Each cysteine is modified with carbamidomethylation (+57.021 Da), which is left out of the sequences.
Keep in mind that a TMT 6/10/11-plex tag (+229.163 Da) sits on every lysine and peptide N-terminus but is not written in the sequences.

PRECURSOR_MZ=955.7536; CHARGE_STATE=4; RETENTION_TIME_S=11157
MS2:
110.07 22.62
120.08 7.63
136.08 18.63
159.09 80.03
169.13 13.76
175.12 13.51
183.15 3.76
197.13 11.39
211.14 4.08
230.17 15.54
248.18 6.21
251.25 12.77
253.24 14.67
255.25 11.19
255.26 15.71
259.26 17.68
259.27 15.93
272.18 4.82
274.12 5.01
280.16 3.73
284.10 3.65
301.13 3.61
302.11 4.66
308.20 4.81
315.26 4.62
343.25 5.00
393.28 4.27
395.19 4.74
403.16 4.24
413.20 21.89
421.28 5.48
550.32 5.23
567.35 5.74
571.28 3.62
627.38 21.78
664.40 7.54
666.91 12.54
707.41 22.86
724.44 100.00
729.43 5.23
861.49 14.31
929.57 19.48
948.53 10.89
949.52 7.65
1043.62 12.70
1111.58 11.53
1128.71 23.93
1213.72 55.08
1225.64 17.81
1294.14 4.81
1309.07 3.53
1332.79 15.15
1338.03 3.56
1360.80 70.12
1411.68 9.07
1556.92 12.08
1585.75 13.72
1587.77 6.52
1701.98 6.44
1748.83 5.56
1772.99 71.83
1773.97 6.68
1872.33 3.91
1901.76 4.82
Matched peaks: 175.12 is y1 +R, 627.38 is y5, 724.44 is y6 +P, 861.49 is y7 +H, 948.53 is y8 +S, 1111.58 is y9 +Y, 1225.64 is y10 +N, 1411.68 is y11 +W, 1585.75 is y13 +SS, 1748.83 is y14 +Y, 343.25 is b1 +L, 929.57 is b4 +NKD, 1043.62 is b5 +N, 1213.72 is b7 +LG, 1360.80 is b8 +F, 729.43 is b9++ +P, 1556.92 is b10 +V, 1772.99 is b12 +TD, 707.41 is y6-NH3, 315.26 is a1, 169.13 is internal PV-CO, 183.15 is internal PL-CO, 197.13 is internal PV, 211.14 is internal PL, 274.12 is internal SW, 301.13 is internal WN, 302.11 is internal DW, 308.20 is internal PPL, 403.16 is internal TDW, 413.20 is internal PVTD, 421.28 is internal PPLL, 550.32 is internal PPLLE, 110.07 is imm H, 120.08 is imm F, 136.08 is imm Y, 159.09 is imm W, 230.17 is intact tag
Interpretation: LNKDNLGFPVTDWLYSSWNYSHPPLLER
Assignment confidence: secure
Monoisotopic mass: 3818.9826 Da | Precursor mass error: +0.7 ppm | Bond coverage: 18 of 27 | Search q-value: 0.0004 | Protein: CAAX prenyl protease (MGAL_10B018540, A0A8B6HNI8) | Location: 393-420 | Organism: Mytilus galloprovincialis | Order not shown by the fragments: N2-D4, L6-G7, T11-D12, W13-L14, P24-E27

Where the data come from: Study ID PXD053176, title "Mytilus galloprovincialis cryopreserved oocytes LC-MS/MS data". The material is from Mytilus galloprovincialis. Experimental condition: material: oocytes; multiplexed conditions: seawater control, DMSO 1.5 M, ethylene glycol 1.5 M, each cryoprotectant with flash freezing or monitored slow freezing; fraction: 8. Digested with trypsin. Acquisition instrument: LTQ Orbitrap Elite.